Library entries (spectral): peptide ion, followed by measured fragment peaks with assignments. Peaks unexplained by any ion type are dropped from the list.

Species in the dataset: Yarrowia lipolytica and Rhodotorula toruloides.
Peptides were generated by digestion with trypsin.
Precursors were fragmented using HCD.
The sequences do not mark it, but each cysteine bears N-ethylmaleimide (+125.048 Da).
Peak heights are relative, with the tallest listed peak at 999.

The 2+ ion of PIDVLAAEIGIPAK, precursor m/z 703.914
(129.102 31) "y1-H2O"
(147.112 82) "y1"
(183.149 652) "a2"
(211.144 281) "b2"
(218.149 45) "y2"
(315.203 999) "y3"
(326.171 751) "b3"
(328.187 47) "internal IDV"
(397.244 261) "a4"
(425.239 569) "b4"
(428.287 112) "y4"
(485.307 122) "y5"
(510.326 72) "a5"
(538.323 246) "b5"
(581.365 38) "y6-NH3"
(598.392 128) "y6"
(609.361 180) "b6"
(680.395 90) "b7"
(727.435 153) "y7"
(798.471 404) "y8"
(809.441 125) "b8"
(869.508 806) "y9"
(922.523 91) "b9"
(979.541 227) "b10"
(982.591 719) "y10"
(1081.660 176) "y11"
(1092.626 124) "b11"
(1196.686 808) "y12"
(1309.768 113) "y13"
How sure: 99%

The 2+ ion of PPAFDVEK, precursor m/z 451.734
(120.080 57) "imm F"
(129.101 160) "y1-H2O"
(130.086 132) "y1-NH3"
(141.101 56) "internal PA-CO"
(147.112 266) "y1"
(169.097 63) "internal PA"
(258.143 62) "y2-H2O"
(266.150 39) "b3"
(276.156 58) "y2"
(375.223 158) "y3"
(403.208 916) "y7^2"
(431.191 127) "internal PAFD"
(442.729 48) "precursor-H2O^2"
(490.255 48) "y4"
(528.244 281) "b5"
(530.258 102) "internal PAFDV"
(599.318 57) "a6"
(627.313 112) "b6"
(637.320 126) "y5"
(659.301 83) "internal PAFDVE"
(708.356 248) "y6"
(728.362 53) "a7"
(756.354 196) "b7"
(805.408 999) "y7"
How sure: 99%

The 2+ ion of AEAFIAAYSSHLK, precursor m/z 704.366
(120.080 55) "imm F"
(136.075 45) "imm Y"
(173.090 77) "a2"
(191.117 41) "internal AF-CO"
(201.085 231) "b2"
(219.112 43) "internal AF"
(233.164 58) "internal FI-CO"
(261.159 34) "internal FI"
(272.122 385) "b3"
(332.195 58) "internal AFI"
(348.152 57) "internal EAF"
(391.195 188) "a4"
(397.255 53) "y3"
(403.235 57) "internal AFIA"
(419.191 257) "b4"
(484.287 63) "y4"
(504.282 85) "a5"
(532.274 85) "b5"
(568.808 45) "y10^2"
(571.319 128) "y5"
(603.311 57) "b6"
(604.328 133) "y11^2"
(674.351 43) "b7"
(734.382 236) "y6"
(805.417 384) "y7"
(837.412 32) "b8"
(876.456 999) "y8"
(989.539 469) "y9"
(1136.609 153) "y10"
(1207.640 170) "y11"
How sure: 99%